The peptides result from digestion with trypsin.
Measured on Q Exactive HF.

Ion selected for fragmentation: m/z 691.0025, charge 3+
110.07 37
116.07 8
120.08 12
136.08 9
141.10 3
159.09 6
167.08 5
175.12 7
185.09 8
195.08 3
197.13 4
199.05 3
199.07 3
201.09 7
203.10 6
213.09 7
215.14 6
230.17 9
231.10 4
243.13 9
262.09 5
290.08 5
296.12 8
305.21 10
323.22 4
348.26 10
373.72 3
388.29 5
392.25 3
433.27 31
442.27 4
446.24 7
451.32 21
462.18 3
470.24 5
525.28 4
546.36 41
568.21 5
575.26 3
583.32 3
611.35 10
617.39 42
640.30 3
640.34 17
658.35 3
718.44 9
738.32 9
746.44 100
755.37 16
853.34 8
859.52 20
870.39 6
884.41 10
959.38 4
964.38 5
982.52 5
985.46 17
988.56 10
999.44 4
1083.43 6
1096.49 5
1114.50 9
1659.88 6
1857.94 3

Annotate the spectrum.
116.07 (y1) | 185.09 (y2-H3PO4) | 201.09 (internal AE) | 203.10 (internal ET-CO) | 213.09 (internal ET-H2O) | 215.14 (internal EL-CO) | 231.10 (internal ET) | 243.13 (internal EL) | 305.21 (whole tag) | 433.27 (b1) | 470.24 (y4-H3PO4) | 546.36 (b2) | 568.21 (y4) | 583.32 (y5-H3PO4) | 617.39 (b3) | 640.34 (y6-H3PO4) | 718.44 (a4) | 738.32 (y6) | 746.44 (b4) | 755.37 (y7-H3PO4) | 853.34 (y7) | 859.52 (b5) | 884.41 (y8-H3PO4) | 964.38 (y8-H2O) | 985.46 (y9-H3PO4) | 988.56 (b6) | 1083.43 (y9) | 1114.50 (y10-H3PO4) | 1659.88 (b12) | 1857.94 (b14-H3PO4)

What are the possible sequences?
[+304.2071]-QLAELETEDGLRES[+79.9663]P
Chance of being right: 0.99
Not ruled out: none in contention